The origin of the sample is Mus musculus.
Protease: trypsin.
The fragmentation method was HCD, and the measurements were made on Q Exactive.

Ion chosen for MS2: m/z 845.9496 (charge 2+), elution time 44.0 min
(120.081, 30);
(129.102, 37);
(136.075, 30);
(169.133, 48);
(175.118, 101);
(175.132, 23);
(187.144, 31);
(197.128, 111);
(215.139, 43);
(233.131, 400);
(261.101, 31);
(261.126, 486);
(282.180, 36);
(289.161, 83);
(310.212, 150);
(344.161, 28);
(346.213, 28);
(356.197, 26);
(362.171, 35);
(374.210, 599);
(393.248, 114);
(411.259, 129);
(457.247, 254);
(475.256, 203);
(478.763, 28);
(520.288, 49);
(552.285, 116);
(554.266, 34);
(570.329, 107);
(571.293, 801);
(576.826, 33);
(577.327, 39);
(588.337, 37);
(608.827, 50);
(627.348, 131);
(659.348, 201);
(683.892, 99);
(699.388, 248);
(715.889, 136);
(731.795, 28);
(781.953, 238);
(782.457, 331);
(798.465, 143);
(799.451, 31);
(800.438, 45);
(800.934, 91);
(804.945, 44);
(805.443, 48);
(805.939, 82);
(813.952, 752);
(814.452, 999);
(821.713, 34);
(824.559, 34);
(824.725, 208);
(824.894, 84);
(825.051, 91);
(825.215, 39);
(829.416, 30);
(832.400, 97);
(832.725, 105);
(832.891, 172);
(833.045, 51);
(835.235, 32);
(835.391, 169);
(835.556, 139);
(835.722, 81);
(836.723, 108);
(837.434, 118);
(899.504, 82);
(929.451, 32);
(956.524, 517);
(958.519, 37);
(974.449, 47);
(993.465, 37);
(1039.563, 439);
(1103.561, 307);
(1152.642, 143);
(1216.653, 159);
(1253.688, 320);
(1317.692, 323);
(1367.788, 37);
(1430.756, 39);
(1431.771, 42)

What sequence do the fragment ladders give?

The 2+ precursor ion, m/z 845.9496, has neutral mass 1689.885 Da.

For the y series, read from the C-terminus and start from water plus a proton (19.018):
y1 175.118: +156.100 = R
y2 289.161: +114.043 = N
y? 571.293: +282.132 = a stretch that the mass alone does not identify
y? 699.388: +128.095 = K
y? 798.465: +99.077 = V
y? 899.504: +101.039 = T
y? 956.524: +57.020 = G
y? 1103.561: +147.037 = M(+15.99)
y? 1216.653: +113.092 = L/I
y? 1317.692: +101.039 = T
y? 1430.756: +113.064 = L/I
Between the last y ion and the whole peptide (MH+): 260.14 = a gap (could be F + L/I, or L/I + M(+15.99), or P + Y, in either order)

b series read N-terminus first; origin at a proton (1.007):
b2 261.126: +260.119 = a gap (could be L/I + M(+15.99), or P + Y, in either order)
b3 374.210: +113.084 = L/I
b4 475.256: +101.046 = T
b5 588.337: +113.081 = L/I

Result: [gap 260.119]LTLM(+15.99)GTVK[gap 282.132]NR, incomplete where a mass is shown. L = Leu or Ile.

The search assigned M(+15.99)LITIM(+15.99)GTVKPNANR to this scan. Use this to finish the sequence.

260.119: M(+15.99)L, 260.119 by calculation
282.132: PNA, 282.133 by calculation
The whole peptide comes to 1689.891 Da, against 1689.885 measured.

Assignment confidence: 99%
Fragment matches:
  175.118 y1
  187.144 internal IT-CO
  197.128 b2-CH4SO
  215.139 internal IT
  233.131 a2
  261.126 b2
  289.161 y2
  310.212 b3-CH4SO
  344.161 internal TIM(+15.99)-H2O
  346.213 a3
  356.197 b3-H2O
  362.171 internal TIM(+15.99)
  374.210 b3
  411.259 b4-CH4SO
  457.247 b4-H2O
  475.256 b4
  478.763 y9^2+
  520.288 y10-CH4SO^2+
  552.285 y10^2+
  554.266 y5-NH3
  570.329 b5-H2O
  571.293 y5
  576.826 y11-CH4SO^2+
  577.327 y11-CH4SO^2+ M+1
  588.337 b5
  608.827 y11^2+
  627.348 y12-CH4SO^2+
  659.348 y12^2+
  683.892 y13-CH4SO^2+
  699.388 y6
  715.889 y13^2+
  798.465 y7
  813.952 precursor-CH4SO^2+
  814.452 precursor-CH4SO^2+ M+1
  837.434 precursor-NH3^2+
  899.504 y8
  956.524 y9
  1039.563 y10-CH4SO
  1103.561 y10
  1152.642 y11-CH4SO
  1216.653 y11
  1253.688 y12-CH4SO
  1317.692 y12
  1430.756 y13
  1431.771 y13 M+1